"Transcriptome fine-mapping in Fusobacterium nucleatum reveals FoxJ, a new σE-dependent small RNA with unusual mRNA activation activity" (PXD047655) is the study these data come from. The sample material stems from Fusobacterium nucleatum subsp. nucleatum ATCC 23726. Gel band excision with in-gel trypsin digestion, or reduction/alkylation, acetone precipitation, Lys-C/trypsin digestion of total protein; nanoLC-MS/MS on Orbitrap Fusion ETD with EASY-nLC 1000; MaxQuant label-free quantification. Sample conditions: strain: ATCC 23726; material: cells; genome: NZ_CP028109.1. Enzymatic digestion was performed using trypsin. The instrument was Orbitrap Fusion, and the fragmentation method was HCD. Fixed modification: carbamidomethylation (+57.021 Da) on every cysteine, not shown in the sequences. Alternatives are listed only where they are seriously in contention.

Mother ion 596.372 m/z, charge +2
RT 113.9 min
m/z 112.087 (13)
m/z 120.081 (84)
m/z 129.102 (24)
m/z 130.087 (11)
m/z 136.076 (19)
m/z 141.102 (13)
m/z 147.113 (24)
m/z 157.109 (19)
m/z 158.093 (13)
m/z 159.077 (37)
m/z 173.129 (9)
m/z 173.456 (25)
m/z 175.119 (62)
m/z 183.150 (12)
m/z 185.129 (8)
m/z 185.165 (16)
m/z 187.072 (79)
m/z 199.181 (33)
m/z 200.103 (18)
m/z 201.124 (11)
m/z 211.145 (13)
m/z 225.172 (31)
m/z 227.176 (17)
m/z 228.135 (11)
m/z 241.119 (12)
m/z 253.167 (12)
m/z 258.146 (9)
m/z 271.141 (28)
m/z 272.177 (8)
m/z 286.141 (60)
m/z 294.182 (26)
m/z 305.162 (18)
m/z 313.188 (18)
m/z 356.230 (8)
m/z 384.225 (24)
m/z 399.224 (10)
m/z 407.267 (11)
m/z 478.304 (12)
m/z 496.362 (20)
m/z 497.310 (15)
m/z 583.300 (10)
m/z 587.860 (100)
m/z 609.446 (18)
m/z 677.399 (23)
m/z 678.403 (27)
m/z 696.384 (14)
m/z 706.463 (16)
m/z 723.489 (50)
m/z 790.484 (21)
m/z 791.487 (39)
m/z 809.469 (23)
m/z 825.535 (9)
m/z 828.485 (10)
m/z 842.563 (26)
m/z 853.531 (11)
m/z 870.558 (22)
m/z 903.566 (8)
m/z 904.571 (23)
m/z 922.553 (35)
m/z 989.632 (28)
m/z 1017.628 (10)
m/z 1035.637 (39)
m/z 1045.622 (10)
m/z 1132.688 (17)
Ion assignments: 587.860: precursor-NH3++, 120.081: imm F, 175.119: y1, 723.489: b6, 1035.637: y8, 922.553: y7, 989.632: a8, 842.563: a7, 809.469: y6, 870.558: b7, 496.362: b4, 157.109: y1-H2O, 305.162: y2-NH3, 609.446: b5, 706.463: b6-NH3, 696.384: y5, 158.093: y1-NH3, 112.087: imm R-NH3, 253.167: b2-NH3, 853.531: b7-NH3, 583.300: y4, 1017.628: b8
Peptide call: RLILLNFFR (secure, 99%)
Modifications: none
Formula: C58H94N16O11
Bond coverage: 8 of 8
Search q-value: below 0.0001
From protein: Uncharacterized protein (HMPREF0397_1329, D5RDP4)
Location: 309-317
Residues the ladder does not order: none